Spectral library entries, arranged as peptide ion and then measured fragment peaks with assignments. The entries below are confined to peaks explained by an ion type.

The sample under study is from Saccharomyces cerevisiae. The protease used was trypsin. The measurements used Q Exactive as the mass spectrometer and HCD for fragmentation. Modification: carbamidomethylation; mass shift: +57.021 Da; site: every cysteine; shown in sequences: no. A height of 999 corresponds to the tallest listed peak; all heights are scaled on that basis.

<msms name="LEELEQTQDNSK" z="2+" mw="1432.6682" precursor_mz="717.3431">
<mz_array>102.06 129.10 130.09 147.11 215.14 225.12 231.10 234.14 243.13 259.09 348.19 354.17 372.18 463.22 485.26 501.22 574.25 591.27 692.32 802.37 803.35 820.38 949.42 1062.50 1173.53 1191.55</mz_array>
<intensity_array>95 77 49 80 789 91 51 67 999 123 166 124 628 200 74 90 77 180 354 71 157 304 622 331 107 427</intensity_array>
<ion>"Imm-E" "y1-H2O" "y1-NH3" "y1" "a2" "b2-H2O" "int. EE-CO" "y2" "b2" "int. EE" "y3" "b3-H2O" "b3" "y4" "b4" "int. EELE" "y5-NH3" "y5" "y6" "y7-H2O" "y7-NH3" "y7" "y8" "y9" "y10-H2O" "y10"</ion>
</msms>
Est. probability: 99%